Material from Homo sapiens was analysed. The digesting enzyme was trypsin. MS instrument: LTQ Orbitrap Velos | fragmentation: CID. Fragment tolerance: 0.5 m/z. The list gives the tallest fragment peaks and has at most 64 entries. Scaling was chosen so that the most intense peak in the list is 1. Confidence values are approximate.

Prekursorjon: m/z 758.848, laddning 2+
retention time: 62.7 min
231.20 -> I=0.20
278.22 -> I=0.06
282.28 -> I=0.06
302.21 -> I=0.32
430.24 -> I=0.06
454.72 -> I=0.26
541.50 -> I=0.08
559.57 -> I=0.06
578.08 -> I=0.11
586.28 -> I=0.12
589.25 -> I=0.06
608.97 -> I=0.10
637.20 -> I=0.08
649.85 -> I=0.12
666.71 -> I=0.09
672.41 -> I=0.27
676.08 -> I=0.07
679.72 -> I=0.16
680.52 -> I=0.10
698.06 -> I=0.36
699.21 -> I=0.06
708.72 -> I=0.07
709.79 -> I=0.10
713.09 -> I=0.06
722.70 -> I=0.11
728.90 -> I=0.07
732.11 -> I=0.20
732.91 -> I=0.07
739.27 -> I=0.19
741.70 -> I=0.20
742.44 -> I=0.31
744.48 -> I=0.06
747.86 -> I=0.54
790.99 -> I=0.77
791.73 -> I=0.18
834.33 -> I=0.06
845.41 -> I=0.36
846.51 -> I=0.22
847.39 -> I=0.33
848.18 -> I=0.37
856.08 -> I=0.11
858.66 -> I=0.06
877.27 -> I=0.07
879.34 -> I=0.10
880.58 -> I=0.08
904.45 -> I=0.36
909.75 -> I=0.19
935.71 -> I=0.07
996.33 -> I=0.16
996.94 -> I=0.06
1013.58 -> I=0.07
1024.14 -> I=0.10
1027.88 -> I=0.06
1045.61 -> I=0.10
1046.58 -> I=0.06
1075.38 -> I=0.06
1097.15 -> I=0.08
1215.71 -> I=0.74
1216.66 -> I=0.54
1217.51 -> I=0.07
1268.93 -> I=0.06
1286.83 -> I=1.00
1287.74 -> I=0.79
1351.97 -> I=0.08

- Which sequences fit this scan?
  1) WLEENPEFAVAPD (confidence 98%)

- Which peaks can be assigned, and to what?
  1286.83 [b_11], 1287.74 [b_11+i], 1215.71 [b_10], 1216.66 [b_10+i], 845.41 [y_8], 302.21 [y_3], 672.41 [b_5], 846.51 [y_8+i], 231.20 [y_2], 1045.61 [b_8], 1046.58 [b_8+i], 282.28 [b_2-H2O]